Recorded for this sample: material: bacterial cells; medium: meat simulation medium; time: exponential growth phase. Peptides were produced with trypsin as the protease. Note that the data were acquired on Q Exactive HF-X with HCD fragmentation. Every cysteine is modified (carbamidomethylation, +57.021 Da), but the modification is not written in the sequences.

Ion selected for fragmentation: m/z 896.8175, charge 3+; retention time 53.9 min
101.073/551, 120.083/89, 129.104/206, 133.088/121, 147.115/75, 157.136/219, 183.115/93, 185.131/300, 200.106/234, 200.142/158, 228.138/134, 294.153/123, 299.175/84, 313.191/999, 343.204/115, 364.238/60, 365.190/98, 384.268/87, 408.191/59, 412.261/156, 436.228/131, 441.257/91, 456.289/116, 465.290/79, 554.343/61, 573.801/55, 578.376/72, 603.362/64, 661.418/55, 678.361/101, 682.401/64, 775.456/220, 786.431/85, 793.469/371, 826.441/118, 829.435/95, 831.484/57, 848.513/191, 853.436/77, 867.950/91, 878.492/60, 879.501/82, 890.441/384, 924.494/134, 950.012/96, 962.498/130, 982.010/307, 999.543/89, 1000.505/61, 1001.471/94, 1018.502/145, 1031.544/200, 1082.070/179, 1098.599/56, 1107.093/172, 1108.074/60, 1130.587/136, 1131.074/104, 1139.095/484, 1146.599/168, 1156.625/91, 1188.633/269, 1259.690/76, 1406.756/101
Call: IAQVNTVDINDVFIKQPDLEAAM(ox)K, near certain
PTMs: oxidation on M23; Molecular formula: C118H194N30O39S; Theoretical neutral mass: 2687.3840 Da; Matched intensity: 73%; Bonds covered: 18 of 23; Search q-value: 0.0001; Protein match: Probable manganese-dependent inorganic pyrophosphatase (ppaC, A0A7Z8CX59); Position in protein: 216-239; Organism: Carnobacterium divergens; Measured neutral mass: 2687.431 Da
Interpreted peaks: 313.191 [b3], 101.073 [Q immonium], 1139.095 [y20 2+], 890.441 [y8], 982.010 [y17 2+], 185.131 [b2], 1188.633 [y21 2+], 200.106 [int. AQ], 157.136 [a2], 129.104 [y1-H2O], 1031.544 [y18 2+], 1082.070 [y19 2+], 1107.093 [y20-CH4SO 2+], 1146.599 [y10], 200.142 [int. QV-CO], 412.261 [b4], 1018.502 [y9], 1130.587 [y20-NH3 2+], 924.494 [y16 2+], 228.138 [int. QV], 436.228 [y4], 294.153 [y2], 826.441 [y8-CH4SO], 678.361 [y6], 1406.756 [y12], 365.190 [y3], 950.012 [y17-CH4SO 2+], 1001.471 [y9-NH3], 867.950 [y15 2+], 1156.625 [y21-CH4SO 2+], 999.543 [y18-CH4SO 2+], 120.083 [F immonium], 384.268 [a4], 299.175 [int. AQV], 1259.690 [y11], 147.115 [y1], 573.801 [y10 2+]